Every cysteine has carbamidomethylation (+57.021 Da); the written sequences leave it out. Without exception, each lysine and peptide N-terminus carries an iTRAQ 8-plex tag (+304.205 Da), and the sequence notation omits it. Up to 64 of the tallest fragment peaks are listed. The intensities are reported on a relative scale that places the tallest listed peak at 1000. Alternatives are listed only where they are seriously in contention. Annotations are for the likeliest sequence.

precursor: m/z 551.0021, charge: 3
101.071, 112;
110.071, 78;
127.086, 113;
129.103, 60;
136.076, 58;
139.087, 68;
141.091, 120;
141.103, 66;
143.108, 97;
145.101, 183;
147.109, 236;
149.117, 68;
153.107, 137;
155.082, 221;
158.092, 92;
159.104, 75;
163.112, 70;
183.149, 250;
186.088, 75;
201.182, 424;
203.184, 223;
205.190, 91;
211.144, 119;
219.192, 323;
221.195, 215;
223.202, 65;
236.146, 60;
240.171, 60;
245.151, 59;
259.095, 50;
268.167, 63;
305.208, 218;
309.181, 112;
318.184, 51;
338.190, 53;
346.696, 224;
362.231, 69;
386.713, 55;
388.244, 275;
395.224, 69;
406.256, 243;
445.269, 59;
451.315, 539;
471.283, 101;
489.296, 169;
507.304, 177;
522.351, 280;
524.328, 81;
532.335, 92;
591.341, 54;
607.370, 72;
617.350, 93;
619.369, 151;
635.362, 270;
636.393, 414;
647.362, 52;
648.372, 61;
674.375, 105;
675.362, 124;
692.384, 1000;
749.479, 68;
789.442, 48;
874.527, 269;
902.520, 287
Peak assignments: {"b_4": 692.384, "y_1": 451.315, "y_3": 636.393, "b_6": 902.520, "y_2": 522.351, "b_3": 635.362, "a_6": 874.527, "int. PL-CO": 183.149, "b_1": 406.256, "int. GP": 155.082, "intact tag": 305.208, "b_2": 507.304, "b_2-H2O": 489.296, "y_3-NH3": 619.369, "b_4-NH3": 675.362, "int. PL": 211.144, "int. GP-CO": 127.086, "immonium Q": 101.071, "b_4-H2O": 674.375, "b_3-H2O": 617.350, "int. QG-CO": 158.092, "int. QG": 186.088, "a_3": 607.370, "y_4": 749.479, "b_5": 789.442}
Sequence: TTQGPLINAK (almost certain)
Calculated monoisotopic mass: 1649.9926 Da
Explained intensity: 56%
Order taken from the database: none

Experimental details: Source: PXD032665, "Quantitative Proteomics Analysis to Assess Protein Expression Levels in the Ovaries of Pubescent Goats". The sample originates from Capra hircus. Conditions of this sample: strain: Anhui white goat; material: ovary; itraq mix: prepubertal and pubertal ovaries. For digestion, trypsin was used. Acquisition instrument: Q Exactive HF.